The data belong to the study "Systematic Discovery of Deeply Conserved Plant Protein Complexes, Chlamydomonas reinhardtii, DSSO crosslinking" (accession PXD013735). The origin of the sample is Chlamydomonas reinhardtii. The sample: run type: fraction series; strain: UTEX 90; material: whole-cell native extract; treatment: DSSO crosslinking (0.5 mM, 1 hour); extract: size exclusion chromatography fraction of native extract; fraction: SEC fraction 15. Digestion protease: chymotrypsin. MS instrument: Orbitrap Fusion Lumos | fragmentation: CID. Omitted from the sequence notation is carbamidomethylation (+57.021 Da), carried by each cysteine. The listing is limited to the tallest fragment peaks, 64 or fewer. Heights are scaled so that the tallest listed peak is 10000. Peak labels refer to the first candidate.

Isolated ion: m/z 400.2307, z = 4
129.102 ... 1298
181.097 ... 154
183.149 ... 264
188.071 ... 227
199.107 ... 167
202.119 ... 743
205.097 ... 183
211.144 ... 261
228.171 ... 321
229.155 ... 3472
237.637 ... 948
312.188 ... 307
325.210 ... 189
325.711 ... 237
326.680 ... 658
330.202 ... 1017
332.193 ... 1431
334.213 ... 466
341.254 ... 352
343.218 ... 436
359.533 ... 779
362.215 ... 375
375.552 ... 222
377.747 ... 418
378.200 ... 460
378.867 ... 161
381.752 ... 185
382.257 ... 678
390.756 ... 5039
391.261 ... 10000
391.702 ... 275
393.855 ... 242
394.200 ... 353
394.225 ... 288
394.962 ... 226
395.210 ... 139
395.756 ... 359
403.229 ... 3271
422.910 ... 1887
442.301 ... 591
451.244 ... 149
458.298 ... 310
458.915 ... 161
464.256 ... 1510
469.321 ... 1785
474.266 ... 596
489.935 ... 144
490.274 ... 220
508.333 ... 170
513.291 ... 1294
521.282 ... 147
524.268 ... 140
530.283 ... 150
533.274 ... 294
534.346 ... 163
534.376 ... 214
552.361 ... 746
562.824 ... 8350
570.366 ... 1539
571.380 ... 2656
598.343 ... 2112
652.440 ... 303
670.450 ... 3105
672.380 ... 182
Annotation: 332.193 [y3], 403.229 [y4], 202.119 [y4^2], 474.266 [y5], 237.637 [y5^2], 513.291 [b10^2], 562.824 [b11^2], 375.552 [b11^3], 598.343 [b12^2], 422.910 [b13^3]
Peptide: KEVVGVRAADVAAGKQ (90%)
Modifications: none
Mass error: -0.7 ppm
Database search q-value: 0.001
Organism: Chlamydomonas reinhardtii
Stretches of unproven order: K1-D10, G14-Q16